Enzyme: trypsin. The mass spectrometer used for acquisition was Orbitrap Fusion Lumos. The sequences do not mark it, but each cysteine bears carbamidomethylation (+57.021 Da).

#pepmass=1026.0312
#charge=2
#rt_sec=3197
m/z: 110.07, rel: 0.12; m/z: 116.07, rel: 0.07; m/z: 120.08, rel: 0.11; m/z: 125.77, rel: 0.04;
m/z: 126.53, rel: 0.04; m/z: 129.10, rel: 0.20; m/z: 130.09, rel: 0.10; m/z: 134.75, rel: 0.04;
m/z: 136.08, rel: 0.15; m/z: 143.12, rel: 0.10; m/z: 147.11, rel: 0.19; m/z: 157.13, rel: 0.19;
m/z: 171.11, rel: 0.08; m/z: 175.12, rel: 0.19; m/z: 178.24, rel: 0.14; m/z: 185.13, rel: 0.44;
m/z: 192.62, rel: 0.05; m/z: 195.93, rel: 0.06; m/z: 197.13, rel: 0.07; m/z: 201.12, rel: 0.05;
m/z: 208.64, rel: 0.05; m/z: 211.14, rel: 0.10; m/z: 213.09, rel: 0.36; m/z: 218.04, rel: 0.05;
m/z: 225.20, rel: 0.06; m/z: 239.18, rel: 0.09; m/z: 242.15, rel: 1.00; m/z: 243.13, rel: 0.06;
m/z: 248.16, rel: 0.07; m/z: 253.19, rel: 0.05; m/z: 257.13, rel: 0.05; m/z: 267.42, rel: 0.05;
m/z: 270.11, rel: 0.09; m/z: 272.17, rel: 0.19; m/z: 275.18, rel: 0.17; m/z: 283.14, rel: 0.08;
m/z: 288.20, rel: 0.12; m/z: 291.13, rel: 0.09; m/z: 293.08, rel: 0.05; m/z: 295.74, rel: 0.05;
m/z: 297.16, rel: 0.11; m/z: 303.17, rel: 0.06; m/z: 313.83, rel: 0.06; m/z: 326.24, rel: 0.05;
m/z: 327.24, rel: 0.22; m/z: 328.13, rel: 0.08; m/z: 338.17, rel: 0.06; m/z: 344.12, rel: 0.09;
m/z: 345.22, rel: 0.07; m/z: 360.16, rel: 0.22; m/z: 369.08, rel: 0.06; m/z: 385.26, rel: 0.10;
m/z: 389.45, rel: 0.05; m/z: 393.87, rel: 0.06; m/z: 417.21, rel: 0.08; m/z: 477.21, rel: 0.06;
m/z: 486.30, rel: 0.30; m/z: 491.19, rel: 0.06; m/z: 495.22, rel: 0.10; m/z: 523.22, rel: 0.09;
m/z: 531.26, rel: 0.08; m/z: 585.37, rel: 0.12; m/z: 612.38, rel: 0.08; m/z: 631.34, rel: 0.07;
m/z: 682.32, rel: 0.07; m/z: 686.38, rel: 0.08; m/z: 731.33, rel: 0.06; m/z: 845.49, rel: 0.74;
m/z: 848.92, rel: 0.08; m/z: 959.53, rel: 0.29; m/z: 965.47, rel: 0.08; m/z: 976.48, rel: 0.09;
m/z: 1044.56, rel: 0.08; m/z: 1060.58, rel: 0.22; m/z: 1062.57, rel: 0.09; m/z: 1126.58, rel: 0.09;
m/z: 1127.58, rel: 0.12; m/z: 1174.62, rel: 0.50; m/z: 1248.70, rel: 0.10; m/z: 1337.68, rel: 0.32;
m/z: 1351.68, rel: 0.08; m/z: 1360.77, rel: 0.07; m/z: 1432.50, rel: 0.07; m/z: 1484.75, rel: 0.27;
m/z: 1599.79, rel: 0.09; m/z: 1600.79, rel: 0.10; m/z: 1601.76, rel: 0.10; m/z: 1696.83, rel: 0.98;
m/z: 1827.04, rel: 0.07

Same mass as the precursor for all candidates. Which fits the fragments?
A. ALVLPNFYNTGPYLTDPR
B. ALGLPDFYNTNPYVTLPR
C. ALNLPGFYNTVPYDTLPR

ALGLPDFYNTNPYVTLPR, listed as B. The matched b and y ions number 3 for A, 16 for B and 5 for C.

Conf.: almost certain
Peak assignments:
- 120.08: Imm-F
- 136.08: Imm-Y
- 143.12: internal-LG-CO
- 157.13: a(2)
- 171.11: internal-LG
- 175.12: y(1)
- 185.13: b(2)
- 201.12: internal-VT
- 211.14: internal-LP
- 213.09: internal-PD
- 242.15: b(3)
- 272.17: y(2)
- 360.16: internal-PDF
- 385.26: y(3)
- 486.30: y(4)
- 523.22: internal-PDFY
- 585.37: y(5)
- 845.49: y(7)
- 848.92: y(14)^2
- 959.53: y(8)
- 1060.58: y(9)
- 1174.62: y(10)
- 1337.68: y(11)
- 1484.75: y(12)
- 1599.79: y(13)
- 1600.79: y(13) M+1
- 1696.83: y(14)